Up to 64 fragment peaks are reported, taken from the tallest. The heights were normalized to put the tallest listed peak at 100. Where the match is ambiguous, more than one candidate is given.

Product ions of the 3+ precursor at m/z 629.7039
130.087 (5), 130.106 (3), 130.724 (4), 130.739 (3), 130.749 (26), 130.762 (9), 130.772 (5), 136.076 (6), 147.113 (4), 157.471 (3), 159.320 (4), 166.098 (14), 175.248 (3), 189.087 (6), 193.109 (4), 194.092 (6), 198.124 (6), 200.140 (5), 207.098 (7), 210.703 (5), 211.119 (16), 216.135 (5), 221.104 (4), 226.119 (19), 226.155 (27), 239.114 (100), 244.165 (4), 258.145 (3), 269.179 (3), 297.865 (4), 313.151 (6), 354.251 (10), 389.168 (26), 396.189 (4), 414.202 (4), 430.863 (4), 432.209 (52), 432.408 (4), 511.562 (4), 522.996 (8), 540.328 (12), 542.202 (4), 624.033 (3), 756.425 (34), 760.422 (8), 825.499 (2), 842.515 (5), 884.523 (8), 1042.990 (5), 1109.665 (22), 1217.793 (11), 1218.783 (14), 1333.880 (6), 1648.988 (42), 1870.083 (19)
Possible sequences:
* HTPKKWPKKPKVPQST, 90%
PTMs: none
Mass error: +0.4 ppm
Intensity explained: 61%
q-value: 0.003
From protein: Ribosomal L1 domain-containing protein 1 (RSL1D1, O76021)
Location: 475-490
Species: Homo sapiens
Precursor neutral mass: 1886.090 Da
Peaks accounted for: 207.10 is y2 | 432.21 is y4 | 756.43 is y7 | 884.52 is y8 | 1109.67 is y10 | 1648.99 is y14 | 239.11 is b2 | 189.09 is y2-H2O | 414.20 is y4-H2O | 221.10 is b2-H2O | 760.42 is b6-H2O | 211.12 is a2 | 624.03 is parent-NH3(3+) | 198.12 is PQ-CO internal | 226.12 is PQ internal | 226.16 is PK internal | 313.15 is PQS internal | 354.25 is PKK internal | 540.33 is PKKW internal

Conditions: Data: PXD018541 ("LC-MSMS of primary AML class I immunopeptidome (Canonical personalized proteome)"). Source organism: Homo sapiens. Recorded for this sample: material: leukemic blasts; clinical group: acute myeloid leukemia; extract: MHC class I peptides. Digestion enzyme: none used. Note that the instrument was Q Exactive HF.